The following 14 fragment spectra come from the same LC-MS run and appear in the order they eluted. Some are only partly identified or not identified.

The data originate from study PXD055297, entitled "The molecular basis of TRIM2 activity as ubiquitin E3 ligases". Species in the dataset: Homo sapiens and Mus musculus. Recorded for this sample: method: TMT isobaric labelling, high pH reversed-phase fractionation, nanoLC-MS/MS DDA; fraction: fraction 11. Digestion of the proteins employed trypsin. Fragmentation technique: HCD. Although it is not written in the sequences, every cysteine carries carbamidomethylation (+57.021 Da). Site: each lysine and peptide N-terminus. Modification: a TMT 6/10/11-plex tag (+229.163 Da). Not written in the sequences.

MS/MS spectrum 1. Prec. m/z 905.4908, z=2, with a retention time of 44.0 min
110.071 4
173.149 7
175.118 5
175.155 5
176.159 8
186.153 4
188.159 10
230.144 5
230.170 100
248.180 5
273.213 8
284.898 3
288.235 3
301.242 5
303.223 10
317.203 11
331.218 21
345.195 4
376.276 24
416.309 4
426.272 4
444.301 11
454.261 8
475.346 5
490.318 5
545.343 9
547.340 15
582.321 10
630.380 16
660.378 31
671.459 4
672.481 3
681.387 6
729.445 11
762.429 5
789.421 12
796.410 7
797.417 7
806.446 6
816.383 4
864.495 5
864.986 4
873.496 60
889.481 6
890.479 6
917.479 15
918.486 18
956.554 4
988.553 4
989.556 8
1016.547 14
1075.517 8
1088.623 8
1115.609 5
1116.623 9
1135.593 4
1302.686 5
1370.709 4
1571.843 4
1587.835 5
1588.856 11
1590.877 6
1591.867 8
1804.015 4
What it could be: {"TLTDEQVVM(+15.99)GNK via the M+1 peak": "90%"}
Modifications: oxidation on M9 | Bond coverage: 10 of 11
Interpreted peaks: 230.17 -> tag ion; 660.38 -> b(4); 376.28 -> y(1); 331.22 -> b(1); 918.49 -> b(6) iso1; 630.38 -> y(4)-CH4SO; 917.48 -> b(6); 547.34 -> y(3); 1016.55 -> b(7); 789.42 -> b(5); 444.30 -> b(2); 729.45 -> y(5)-CH4SO; 303.22 -> a(1); 989.56 -> a(7) iso1; 890.48 -> a(6) iso1; 889.48 -> a(6); 490.32 -> y(2); 1115.61 -> b(8); 988.55 -> a(7); 416.31 -> a(2)

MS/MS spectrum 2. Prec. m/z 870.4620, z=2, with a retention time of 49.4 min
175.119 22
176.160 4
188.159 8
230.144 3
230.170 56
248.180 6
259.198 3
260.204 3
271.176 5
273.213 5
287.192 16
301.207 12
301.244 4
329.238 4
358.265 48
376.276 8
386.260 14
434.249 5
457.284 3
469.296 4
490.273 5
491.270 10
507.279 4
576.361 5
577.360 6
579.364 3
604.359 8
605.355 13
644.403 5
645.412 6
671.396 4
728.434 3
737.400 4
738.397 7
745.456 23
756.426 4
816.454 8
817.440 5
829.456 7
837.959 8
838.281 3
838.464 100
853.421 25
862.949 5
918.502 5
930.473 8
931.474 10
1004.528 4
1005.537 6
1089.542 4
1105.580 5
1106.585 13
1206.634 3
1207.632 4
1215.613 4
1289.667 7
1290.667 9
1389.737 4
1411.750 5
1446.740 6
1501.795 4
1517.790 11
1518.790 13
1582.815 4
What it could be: {"GVM(+15.99)TTSGDTGLSVIR via the M+1 peak": "99%"}
Modifications: oxidation on M3 | Bond coverage: 8 of 14 | Source protein: Nuclear pore membrane glycoprotein 210 (Nup210, Q9QY81)
Interpreted peaks: 838.46 -> p-CH4SO++ iso1; 230.17 -> tag ion; 358.27 -> a(2); 745.46 -> y(7); 175.12 -> y(1); 287.19 -> b(1); 386.26 -> b(2); 1106.59 -> y(11) iso1; 931.47 -> b(8)-CH4SO iso1; 1290.67 -> y(13)-CH4SO iso1; 930.47 -> b(8)-CH4SO; 837.96 -> p-CH4SO++; 1289.67 -> y(13)-CH4SO; 1005.54 -> y(10) iso1; 645.41 -> y(6) iso1; 1105.58 -> y(11); 271.18 -> y(2)-NH3; 644.40 -> y(6); 1004.53 -> y(10); 1207.63 -> y(12) iso1; 469.30 -> b(3)-CH4SO; 671.40 -> b(5)-CH4SO; 1206.63 -> y(12); 259.20 -> a(1); 728.43 -> y(7)-NH3

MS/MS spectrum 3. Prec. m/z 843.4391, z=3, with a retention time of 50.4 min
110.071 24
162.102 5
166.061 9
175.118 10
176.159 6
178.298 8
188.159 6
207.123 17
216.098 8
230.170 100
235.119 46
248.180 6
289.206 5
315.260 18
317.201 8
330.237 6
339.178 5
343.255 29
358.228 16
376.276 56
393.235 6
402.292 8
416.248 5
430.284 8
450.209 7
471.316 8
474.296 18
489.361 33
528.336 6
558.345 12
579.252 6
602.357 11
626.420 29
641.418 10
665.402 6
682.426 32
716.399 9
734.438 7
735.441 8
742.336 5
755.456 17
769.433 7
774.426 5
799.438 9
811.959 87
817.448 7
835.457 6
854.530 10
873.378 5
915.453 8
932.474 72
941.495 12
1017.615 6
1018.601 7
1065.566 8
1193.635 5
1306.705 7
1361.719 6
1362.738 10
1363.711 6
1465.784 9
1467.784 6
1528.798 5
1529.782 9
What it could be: {"IMQNTDPHSQEYVEHLK via the M+1 peak": "99%"}
Modifications: only the fixed ones | Bond coverage: 12 of 16
Interpreted peaks: 230.17 -> tag ion; 932.47 -> b(6); 376.28 -> y(1); 489.36 -> y(2); 626.42 -> y(3); 343.26 -> b(1); 110.07 -> imm(H); 315.26 -> a(1); 474.30 -> b(2); 755.46 -> y(4); 602.36 -> b(3); 854.53 -> y(5); 799.44 -> b(5)-H2O; 716.40 -> b(4); 915.45 -> b(6)-NH3; 817.45 -> b(5); 450.21 -> internal PHSQ; 579.25 -> internal PHSQE; 1361.72 -> y(9)

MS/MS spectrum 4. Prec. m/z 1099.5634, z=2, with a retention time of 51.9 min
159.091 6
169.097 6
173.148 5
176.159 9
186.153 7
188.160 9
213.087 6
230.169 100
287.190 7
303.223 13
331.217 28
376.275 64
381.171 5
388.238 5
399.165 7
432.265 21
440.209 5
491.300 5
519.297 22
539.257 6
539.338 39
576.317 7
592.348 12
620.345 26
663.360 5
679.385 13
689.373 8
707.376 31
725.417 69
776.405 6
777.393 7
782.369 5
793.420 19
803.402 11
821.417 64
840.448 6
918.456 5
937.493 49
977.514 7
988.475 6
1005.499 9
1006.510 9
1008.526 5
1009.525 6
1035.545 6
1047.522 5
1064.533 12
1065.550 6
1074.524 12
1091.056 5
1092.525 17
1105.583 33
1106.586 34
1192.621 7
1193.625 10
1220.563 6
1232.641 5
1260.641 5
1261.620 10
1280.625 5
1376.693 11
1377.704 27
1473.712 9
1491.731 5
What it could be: {"TTSTSNPSSPAPDWYK via the M+1 peak": "99%"}
Modifications: only the fixed ones | Bond coverage: 14 of 15 | Source protein: Transcriptional regulator ATRX (Atrx, Q61687)
Interpreted peaks: 230.17 -> tag ion; 725.42 -> y(3); 376.28 -> y(1); 821.42 -> b(6); 937.49 -> y(5); 539.34 -> y(2); 1106.59 -> y(7) iso1; 1105.58 -> y(7); 707.38 -> b(5); 331.22 -> b(1); 1377.70 -> y(10) iso1; 620.35 -> b(4); 519.30 -> b(3); 432.27 -> b(2); 793.42 -> a(6); 1092.53 -> b(9); 679.39 -> a(5); 303.22 -> a(1); 592.35 -> a(4); 1074.52 -> b(9)-H2O; 1064.53 -> a(9); 1376.69 -> y(10); 803.40 -> b(6)-H2O; 1193.63 -> y(8) iso1; 1473.71 -> y(11)-NH3; 1006.51 -> b(8) iso1; 1005.50 -> b(8); 1192.62 -> y(8); 399.17 -> internal PDW; 840.45 -> y(4); 213.09 -> internal PD; 159.09 -> imm(W); 1009.53 -> y(6) iso1; 169.10 -> internal PA; 988.48 -> b(8)-NH3; 1008.53 -> y(6); 491.30 -> a(3); 440.21 -> internal PSSPA

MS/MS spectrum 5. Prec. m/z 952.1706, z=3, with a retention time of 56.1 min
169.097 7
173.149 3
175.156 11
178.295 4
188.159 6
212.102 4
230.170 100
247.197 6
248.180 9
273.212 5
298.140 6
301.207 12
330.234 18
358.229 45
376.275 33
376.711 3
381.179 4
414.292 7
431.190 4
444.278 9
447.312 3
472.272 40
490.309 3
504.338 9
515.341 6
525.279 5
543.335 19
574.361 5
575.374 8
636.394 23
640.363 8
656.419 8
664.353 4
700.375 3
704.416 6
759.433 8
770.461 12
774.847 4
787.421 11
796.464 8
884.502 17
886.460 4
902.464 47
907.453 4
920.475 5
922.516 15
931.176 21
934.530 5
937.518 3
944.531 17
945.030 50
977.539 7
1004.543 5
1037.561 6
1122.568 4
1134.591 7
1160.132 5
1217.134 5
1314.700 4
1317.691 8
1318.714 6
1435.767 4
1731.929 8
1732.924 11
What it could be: {"QNPAFDPAEARPTPALPM(+15.99)EAQK via the M+1 peak": "85%"}
Modifications: oxidation on M18 | Bond coverage: 9 of 21 | Source protein: Chromosome alignment-maintaining phosphoprotein 1 (Champ1, Q8K327)
Interpreted peaks: 230.17 -> tag ion; 902.46 -> b(6); 358.23 -> b(1); 472.27 -> b(2); 376.28 -> y(1); 330.23 -> a(1); 884.50 -> y(6)-CH4SO; 787.42 -> b(5); 444.28 -> a(2); 504.34 -> y(2); 759.43 -> a(5); 575.37 -> y(3); 640.36 -> b(4); 1134.59 -> y(19)-NH3++; 298.14 -> internal PAE; 704.42 -> y(4); 525.28 -> internal PAEAR; 431.19 -> internal PAFD

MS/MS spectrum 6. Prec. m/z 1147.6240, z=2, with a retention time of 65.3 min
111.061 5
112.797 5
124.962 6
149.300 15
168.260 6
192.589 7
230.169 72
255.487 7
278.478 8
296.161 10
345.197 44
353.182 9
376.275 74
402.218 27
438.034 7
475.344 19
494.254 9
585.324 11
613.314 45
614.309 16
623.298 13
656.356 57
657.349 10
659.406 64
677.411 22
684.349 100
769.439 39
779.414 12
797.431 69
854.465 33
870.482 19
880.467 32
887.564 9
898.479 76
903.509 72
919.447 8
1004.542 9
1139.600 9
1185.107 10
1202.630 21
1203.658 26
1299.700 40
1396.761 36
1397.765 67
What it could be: {"DGPNALTPPPTTPEW(+15.99)VK": "75%"}
Interpreted peaks: 684.35 -> b(5); 898.48 -> b(7); 376.28 -> y(1); 230.17 -> tag ion; 903.51 -> y(5); 797.43 -> b(6); 659.41 -> y(3)-H2O; 656.36 -> a(5); 613.31 -> b(4); 345.20 -> b(1); 1299.70 -> y(9); 769.44 -> a(6); 1396.76 -> y(10); 880.47 -> b(7)-H2O; 402.22 -> b(2); 677.41 -> y(3); 475.34 -> y(2); 870.48 -> a(7); 623.30 -> internal PPTTPE; 779.41 -> b(6)-H2O; 296.16 -> internal TPP; 1004.54 -> y(6)

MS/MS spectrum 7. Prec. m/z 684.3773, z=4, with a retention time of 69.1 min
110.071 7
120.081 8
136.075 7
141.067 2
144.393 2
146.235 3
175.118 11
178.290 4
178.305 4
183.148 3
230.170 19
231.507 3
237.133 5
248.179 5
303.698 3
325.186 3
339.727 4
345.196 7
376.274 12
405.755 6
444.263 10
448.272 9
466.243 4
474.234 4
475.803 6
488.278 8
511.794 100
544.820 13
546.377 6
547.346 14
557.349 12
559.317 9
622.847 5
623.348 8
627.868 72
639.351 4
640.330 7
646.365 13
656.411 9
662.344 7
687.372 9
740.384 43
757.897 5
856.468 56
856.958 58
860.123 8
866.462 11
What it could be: {"DVIPRPDPGTSDLREPLPVQFR via the M+1 peak": "90%"}
Modifications: only the fixed ones | Bond coverage: 9 of 21 | Source protein: E3 ubiquitin-protein ligase BRE1B (Rnf40, Q3U319)
Interpreted peaks: 511.79 -> b(7)++; 627.87 -> y(10)++; 740.38 -> b(12)++; 230.17 -> tag ion; 646.37 -> y(5); 557.35 -> b(3); 866.46 -> b(14)-NH3++; 175.12 -> y(1); 444.26 -> b(2); 120.08 -> imm(F); 345.20 -> b(1); 405.76 -> b(5)++; 466.24 -> internal PRPD; 639.35 -> b(10)++; 325.19 -> internal PVQ

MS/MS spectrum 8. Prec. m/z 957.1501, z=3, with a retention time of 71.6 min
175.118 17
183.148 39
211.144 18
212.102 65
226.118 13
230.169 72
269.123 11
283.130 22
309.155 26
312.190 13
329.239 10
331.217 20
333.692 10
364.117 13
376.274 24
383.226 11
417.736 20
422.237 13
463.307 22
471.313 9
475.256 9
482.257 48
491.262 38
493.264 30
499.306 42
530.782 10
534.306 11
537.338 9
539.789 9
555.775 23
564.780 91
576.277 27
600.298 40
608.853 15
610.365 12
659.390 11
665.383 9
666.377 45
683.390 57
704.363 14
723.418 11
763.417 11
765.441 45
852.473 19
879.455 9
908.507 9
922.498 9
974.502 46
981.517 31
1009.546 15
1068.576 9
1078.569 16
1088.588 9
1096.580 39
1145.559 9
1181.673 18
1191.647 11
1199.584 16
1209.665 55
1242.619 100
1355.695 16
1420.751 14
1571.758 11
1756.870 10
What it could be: {"HGLEVSEM(+15.99)AVSELPGNPNAVW(+31.99)TVR": "85%"}
Modifications: oxidation on M8 and dioxidation on W21 | Bond coverage: 14 of 23
Interpreted peaks: 1242.62 -> y(11); 564.78 -> b(8)++; 230.17 -> tag ion; 212.10 -> internal NP; 482.26 -> b(7)-H2O++; 974.50 -> y(8); 666.38 -> b(4); 765.44 -> b(5); 600.30 -> b(9)++; 183.15 -> internal LP-CO; 491.26 -> b(7)++; 981.52 -> b(7); 576.28 -> y(4)-NH3; 555.78 -> b(8)-H2O++; 417.74 -> b(6)-H2O++; 852.47 -> b(6); 211.14 -> internal LP; 175.12 -> y(1); 1355.70 -> y(12); 1199.58 -> b(9); 364.12 -> internal SEM(+15.99); 1571.76 -> y(14); 269.12 -> internal PGN; 763.42 -> y(6); 383.23 -> b(5)++; 333.69 -> b(4)++; 537.34 -> b(3); 1145.56 -> y(10)

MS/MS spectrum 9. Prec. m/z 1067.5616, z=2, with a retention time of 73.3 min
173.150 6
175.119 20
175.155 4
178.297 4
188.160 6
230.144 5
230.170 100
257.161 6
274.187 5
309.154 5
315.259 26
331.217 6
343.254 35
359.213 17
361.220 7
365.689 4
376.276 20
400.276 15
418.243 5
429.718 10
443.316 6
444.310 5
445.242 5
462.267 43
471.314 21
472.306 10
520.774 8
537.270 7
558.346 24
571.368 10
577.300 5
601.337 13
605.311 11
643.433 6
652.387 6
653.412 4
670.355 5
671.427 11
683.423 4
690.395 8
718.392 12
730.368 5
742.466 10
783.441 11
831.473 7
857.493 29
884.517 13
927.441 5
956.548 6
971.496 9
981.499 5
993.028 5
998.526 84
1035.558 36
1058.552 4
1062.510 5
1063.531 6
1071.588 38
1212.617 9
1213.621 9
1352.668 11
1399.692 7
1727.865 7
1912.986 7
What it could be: {"IGASLADVDPM(+15.99)QLDTSVR via the M+1 peak": "95%"}
Modifications: oxidation on M11 | Bond coverage: 12 of 17 | Source protein: ATPase family AAA domain-containing protein 2 (Atad2, Q8CDM1)
Interpreted peaks: 230.17 -> tag ion; 998.53 -> y(9)-CH4SO; 462.27 -> y(4); 1071.59 -> b(9); 343.25 -> b(1); 857.49 -> b(7); 315.26 -> a(1); 558.35 -> b(4); 471.31 -> b(3); 175.12 -> y(1); 400.28 -> b(2); 671.43 -> b(5); 742.47 -> b(6); 1213.62 -> y(11)-CH4SO iso1; 1212.62 -> y(11)-CH4SO; 361.22 -> y(3); 257.16 -> y(2)-NH3; 443.32 -> a(3); 643.43 -> a(5); 274.19 -> y(2); 445.24 -> y(4)-NH3; 653.41 -> b(5)-H2O; 1058.55 -> p-NH3++

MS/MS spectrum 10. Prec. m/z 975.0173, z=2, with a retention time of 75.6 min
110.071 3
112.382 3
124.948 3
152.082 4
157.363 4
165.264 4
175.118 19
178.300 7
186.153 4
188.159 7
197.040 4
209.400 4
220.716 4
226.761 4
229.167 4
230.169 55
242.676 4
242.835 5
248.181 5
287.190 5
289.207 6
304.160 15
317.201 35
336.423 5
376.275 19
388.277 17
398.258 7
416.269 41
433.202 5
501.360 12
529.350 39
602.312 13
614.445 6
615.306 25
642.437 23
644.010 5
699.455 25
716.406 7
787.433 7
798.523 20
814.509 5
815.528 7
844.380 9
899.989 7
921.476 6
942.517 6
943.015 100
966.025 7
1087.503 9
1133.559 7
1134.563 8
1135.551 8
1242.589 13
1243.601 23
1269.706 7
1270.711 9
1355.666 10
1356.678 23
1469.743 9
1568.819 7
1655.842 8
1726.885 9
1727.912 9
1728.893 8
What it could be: {"SVIIGVIEGGDVM(+15.99)EER via the M+1 peak": "99%"}
Modifications: oxidation on M13 | Bond coverage: 10 of 15
Interpreted peaks: 943.02 -> p-CH4SO++ iso1; 230.17 -> tag ion; 416.27 -> b(2); 529.35 -> b(3); 317.20 -> b(1); 615.31 -> y(5)-CH4SO; 699.46 -> b(5); 642.44 -> b(4); 1356.68 -> y(13)-CH4SO iso1; 1243.60 -> y(12)-CH4SO iso1; 798.52 -> b(6); 175.12 -> y(1); 388.28 -> a(2); 304.16 -> y(2); 1242.59 -> y(12)-CH4SO; 501.36 -> a(3); 1355.67 -> y(13)-CH4SO; 1270.71 -> b(11) iso1; 844.38 -> y(8)-CH4SO; 398.26 -> b(2)-H2O; 1269.71 -> b(11); 614.45 -> a(4); 942.52 -> p-CH4SO++; 289.21 -> a(1); 433.20 -> y(3)

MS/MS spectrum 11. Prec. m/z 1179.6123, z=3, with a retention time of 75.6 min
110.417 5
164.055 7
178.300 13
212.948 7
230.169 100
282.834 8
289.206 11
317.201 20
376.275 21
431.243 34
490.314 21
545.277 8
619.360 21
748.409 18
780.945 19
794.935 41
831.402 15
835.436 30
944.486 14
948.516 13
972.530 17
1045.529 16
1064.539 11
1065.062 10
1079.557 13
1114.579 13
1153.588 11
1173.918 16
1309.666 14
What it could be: {"SNPESSLTWKPQEQGVTEMISEEGGK via the M+1 peak": "90%"}
Modifications: only the fixed ones | Bond coverage: 13 of 25 | Source protein: Sentrin-specific protease 2 (Senp2, Q91ZX6)
Interpreted peaks: 230.17 -> tag ion; 794.94 -> b(10)++; 431.24 -> b(2); 835.44 -> y(6); 619.36 -> y(4); 490.31 -> y(3); 376.28 -> y(1); 317.20 -> b(1); 748.41 -> y(5); 1045.53 -> b(8); 831.40 -> b(6); 944.49 -> b(7); 948.52 -> y(7); 1079.56 -> y(8); 289.21 -> a(1)

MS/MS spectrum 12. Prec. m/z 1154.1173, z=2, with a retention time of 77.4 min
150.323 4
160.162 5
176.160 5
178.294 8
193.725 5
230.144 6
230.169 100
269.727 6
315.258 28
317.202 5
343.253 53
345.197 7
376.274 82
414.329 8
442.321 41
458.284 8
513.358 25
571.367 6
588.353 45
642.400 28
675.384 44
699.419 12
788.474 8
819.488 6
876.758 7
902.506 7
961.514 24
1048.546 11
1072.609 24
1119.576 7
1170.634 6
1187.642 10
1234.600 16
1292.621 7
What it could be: {"LVAEGFDSAN(+0.98)GINISPDK via the M+1 peak": "90%"}
Modifications: deamidation on N10 | Bond coverage: 14 of 17 | Source protein: Serum paraoxonase/arylesterase 2 (Pon2, Q62086)
Interpreted peaks: 230.17 -> tag ion; 376.27 -> y(1); 343.25 -> b(1); 588.35 -> y(3); 675.38 -> y(4); 442.32 -> b(2); 642.40 -> b(4); 315.26 -> a(1); 513.36 -> b(3); 1072.61 -> y(8); 961.51 -> b(7); 1234.60 -> b(10); 699.42 -> b(5); 1048.55 -> b(8); 1187.64 -> y(9); 788.47 -> y(5); 414.33 -> a(2); 1119.58 -> b(9); 902.51 -> y(6)

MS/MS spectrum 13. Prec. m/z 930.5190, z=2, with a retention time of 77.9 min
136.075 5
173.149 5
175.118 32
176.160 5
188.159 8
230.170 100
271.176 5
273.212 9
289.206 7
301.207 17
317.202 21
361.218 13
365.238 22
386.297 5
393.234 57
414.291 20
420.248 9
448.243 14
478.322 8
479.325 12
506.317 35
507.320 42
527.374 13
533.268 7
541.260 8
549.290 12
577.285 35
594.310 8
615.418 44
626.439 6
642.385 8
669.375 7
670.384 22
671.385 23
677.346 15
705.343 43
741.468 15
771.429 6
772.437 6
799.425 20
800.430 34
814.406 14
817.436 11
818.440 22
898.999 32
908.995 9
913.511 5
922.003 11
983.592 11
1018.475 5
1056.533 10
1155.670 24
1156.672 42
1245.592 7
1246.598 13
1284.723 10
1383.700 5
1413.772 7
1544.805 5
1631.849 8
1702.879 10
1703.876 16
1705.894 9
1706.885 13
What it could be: {"SMEQPGGTLDLTLIR": "55%"}
Interpreted peaks: 230.17 -> tag ion; 615.42 -> y(5); 705.34 -> b(4); 577.29 -> b(3); 175.12 -> y(1); 1155.67 -> y(11); 317.20 -> b(1); 677.35 -> a(4); 448.24 -> b(2); 549.29 -> a(3); 983.59 -> y(9)-H2O; 420.25 -> a(2); 541.26 -> internal PGGTLD; 1245.59 -> b(10); 289.21 -> a(1); 271.18 -> y(2)-NH3

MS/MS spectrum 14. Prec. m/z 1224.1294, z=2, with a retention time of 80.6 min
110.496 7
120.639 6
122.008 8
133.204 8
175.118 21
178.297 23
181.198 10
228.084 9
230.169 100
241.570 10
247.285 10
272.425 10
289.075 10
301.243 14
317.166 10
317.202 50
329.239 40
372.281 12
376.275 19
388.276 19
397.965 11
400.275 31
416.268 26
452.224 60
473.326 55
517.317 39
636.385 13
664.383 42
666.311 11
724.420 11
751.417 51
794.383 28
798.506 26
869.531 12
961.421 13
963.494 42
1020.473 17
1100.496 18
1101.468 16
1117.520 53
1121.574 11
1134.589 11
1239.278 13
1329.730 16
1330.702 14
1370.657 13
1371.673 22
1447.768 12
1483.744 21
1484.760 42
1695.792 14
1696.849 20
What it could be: {"SVTFSPDLGPVPPEGLGDYNR via the M+1 peak": "99%"}
Modifications: only the fixed ones | Bond coverage: 12 of 20 | Source protein: Calmodulin-regulated spectrin-associated protein 3 (Camsap3, Q80VC9)
Interpreted peaks: 230.17 -> tag ion; 452.22 -> y(3); 1117.52 -> y(10); 751.42 -> b(5); 317.20 -> b(1); 963.49 -> b(7); 664.38 -> b(4); 517.32 -> b(3); 794.38 -> y(7); 416.27 -> b(2); 1483.74 -> y(14); 175.12 -> y(1); 388.28 -> a(2); 1100.50 -> y(10)-NH3; 1020.47 -> y(9); 1329.73 -> b(11); 1370.66 -> y(13); 636.39 -> a(4)